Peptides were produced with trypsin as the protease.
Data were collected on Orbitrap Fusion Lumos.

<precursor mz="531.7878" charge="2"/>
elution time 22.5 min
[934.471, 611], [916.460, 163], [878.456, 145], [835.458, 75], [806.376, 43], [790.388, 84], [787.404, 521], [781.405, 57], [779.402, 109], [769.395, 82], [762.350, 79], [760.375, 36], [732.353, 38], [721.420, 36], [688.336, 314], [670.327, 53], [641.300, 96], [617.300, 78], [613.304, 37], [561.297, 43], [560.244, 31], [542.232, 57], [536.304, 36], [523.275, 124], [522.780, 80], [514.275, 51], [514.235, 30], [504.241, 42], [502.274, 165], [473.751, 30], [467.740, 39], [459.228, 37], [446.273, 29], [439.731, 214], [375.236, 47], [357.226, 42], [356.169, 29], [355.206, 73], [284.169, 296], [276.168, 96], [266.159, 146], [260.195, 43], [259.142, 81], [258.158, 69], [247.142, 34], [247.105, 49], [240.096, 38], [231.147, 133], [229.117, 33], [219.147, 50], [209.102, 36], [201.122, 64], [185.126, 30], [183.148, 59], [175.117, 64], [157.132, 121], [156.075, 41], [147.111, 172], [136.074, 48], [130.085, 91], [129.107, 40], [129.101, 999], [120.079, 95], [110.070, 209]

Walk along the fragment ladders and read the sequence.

The precursor m/z of 531.7878 at charge 2+ translates to a neutral mass of 1061.561 Da.

Series: y; read from: C-terminus; start: water plus a proton (19.018):
y1 147.111: +128.093 = K
y2 284.169: +137.058 = H
y3 355.206: +71.037 = A
y4 502.274: +147.068 = F
y5 617.300: +115.026 = D
y6 688.336: +71.036 = A
y7 787.404: +99.068 = V
y8 934.471: +147.067 = F
Intact peptide (MH+) less the final y ion: 128.10 = K

b series, N-terminal residue first, counted from a proton (1.007):
b2 276.168: +275.161 = a mass that would fit F + K
b3 375.236: +99.068 = V
b4 446.273: +71.037 = A
b5 561.297: +115.024 = D
b7 779.402: +218.105 = a mass that would fit A + F
b8 916.460: +137.058 = H
From: last b ion; to: whole peptide (MH+ - H2O); difference: 128.10 = K

The assignment is KFVADFAHK, and calculation gives its mass as 1061.566 Da.

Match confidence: very strong, 99%
Peak identities: y1 147.111; y2 284.169; y3 355.206; y4 502.274; y5 617.300; y6 688.336; y7 787.404; y8 934.471; y8^2 467.740; b2 276.168; b3 375.236; b4 446.273; b5 561.297; b7 779.402; b8 916.460; y1-H2O 129.101; y1-NH3 130.085; y2-H2O 266.159; y6-H2O 670.327; y7-H2O 769.395; y8-NH3^2 459.228; b2-H2O 258.158; b2-NH3 259.142; b3-H2O 357.226; p-H2O^2 522.780; p-NH3^2 523.275; internal AH 209.102; internal FV-CO 219.147; internal FV 247.142; internal FAH 356.169; H immonium 110.070; F immonium 120.079